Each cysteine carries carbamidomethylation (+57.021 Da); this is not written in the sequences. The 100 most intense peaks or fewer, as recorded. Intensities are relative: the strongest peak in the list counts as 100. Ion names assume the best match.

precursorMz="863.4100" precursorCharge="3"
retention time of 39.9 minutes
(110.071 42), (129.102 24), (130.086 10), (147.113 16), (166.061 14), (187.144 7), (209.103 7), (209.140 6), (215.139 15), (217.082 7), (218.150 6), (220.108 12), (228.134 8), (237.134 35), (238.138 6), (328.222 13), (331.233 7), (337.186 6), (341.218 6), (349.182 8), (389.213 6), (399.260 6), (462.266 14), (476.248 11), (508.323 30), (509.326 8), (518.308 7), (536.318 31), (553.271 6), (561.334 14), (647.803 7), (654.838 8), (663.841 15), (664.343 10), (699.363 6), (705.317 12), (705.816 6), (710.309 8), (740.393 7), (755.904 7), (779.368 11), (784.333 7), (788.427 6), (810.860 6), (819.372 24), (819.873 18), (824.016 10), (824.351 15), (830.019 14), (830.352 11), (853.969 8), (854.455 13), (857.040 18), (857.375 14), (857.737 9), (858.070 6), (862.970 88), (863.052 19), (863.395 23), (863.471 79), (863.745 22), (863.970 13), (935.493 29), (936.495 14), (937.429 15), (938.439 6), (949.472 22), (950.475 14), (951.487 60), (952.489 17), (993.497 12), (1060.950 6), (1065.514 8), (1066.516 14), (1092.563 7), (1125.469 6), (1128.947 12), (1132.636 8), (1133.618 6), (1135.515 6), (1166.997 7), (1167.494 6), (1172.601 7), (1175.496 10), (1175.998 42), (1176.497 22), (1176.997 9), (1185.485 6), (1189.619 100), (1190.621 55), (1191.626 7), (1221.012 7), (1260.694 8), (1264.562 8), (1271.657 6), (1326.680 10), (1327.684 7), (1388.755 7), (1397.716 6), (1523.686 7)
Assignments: 110.071 (imm. H), 217.082 (b2), 349.182 (y3), 462.266 (y4), 476.248 (y8^2), 553.271 (b10-NH3^2), 561.334 (y5), 647.803 (b12^2), 705.317 (b13^2), 705.816 (b13^2 M+1), 710.309 (b6), 810.860 (b15-NH3^2), 819.372 (b15^2), 819.873 (b15^2 M+1), 857.737 (precursor-NH3^3), 858.070 (precursor-NH3^3 M+1), 937.429 (b8), 938.439 (b8 M+1), 951.487 (y8), 952.489 (y8 M+1), 1066.516 (y9), 1523.686 (y14)
Peptide matches:
1) TDLNHENLKGGDDLDP(+15.99)NYVLSSR - likely

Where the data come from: The specimen is from Homo sapiens. Recorded for this sample: material: right atrium biopsy; clinical group: mitral valve regurgitation; fraction: 4. Proteins were cut into peptides with trypsin. Instrument: Q Exactive; fragmentation: HCD.